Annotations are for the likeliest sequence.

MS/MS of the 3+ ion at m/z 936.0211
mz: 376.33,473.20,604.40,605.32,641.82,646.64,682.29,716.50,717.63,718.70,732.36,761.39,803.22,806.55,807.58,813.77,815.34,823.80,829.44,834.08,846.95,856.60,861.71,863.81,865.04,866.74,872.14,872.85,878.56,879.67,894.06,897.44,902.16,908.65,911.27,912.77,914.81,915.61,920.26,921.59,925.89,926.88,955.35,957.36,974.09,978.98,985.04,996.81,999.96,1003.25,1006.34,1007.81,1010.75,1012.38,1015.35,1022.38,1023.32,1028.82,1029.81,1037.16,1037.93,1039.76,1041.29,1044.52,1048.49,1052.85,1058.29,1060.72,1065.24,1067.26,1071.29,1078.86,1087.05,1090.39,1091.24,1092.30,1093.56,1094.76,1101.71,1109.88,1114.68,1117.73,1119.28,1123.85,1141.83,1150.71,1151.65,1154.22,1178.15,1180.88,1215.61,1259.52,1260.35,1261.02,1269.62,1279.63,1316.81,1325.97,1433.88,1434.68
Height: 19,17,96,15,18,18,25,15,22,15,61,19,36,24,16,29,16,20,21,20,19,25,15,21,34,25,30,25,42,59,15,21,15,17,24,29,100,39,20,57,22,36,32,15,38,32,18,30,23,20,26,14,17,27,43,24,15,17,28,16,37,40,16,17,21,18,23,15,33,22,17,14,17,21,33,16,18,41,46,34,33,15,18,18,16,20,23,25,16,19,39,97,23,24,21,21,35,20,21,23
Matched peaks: 376.33 y1 +K[+229.1629], 604.40 y2 +C[+125.0477], 732.36 y4 +GA, 846.95 y12++, 996.81 y14++ +C[+125.0477]A, 1039.76 y15++ +S, 1154.22 y16++ +C[+125.0477], 1259.52 y18++ +PN, 815.34 b6, 1037.93 b16++, 803.22 y11++ or y5, 605.32 y2 iso1
Possible identities:
#1 [+42.0106]-MDPNC[+125.0477]SC[+125.0477]ASDGSC[+125.0477]SC[+125.0477]AGAC[+125.0477]K[+229.1629] - 99%
Chemical formula: C108[13C]4H169N28[15N]O43S6
Precursor mass error: +2.0 ppm
Bonds covered: 8 of 19
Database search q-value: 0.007

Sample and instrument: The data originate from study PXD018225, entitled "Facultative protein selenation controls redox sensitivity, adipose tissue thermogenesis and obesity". The analysed material came from Mus musculus. Protease for the digest: trypsin. Instrument: LTQ Orbitrap Velos; fragmentation: CID. Low-resolution MS/MS; allow 0.5 m/z on fragment masses.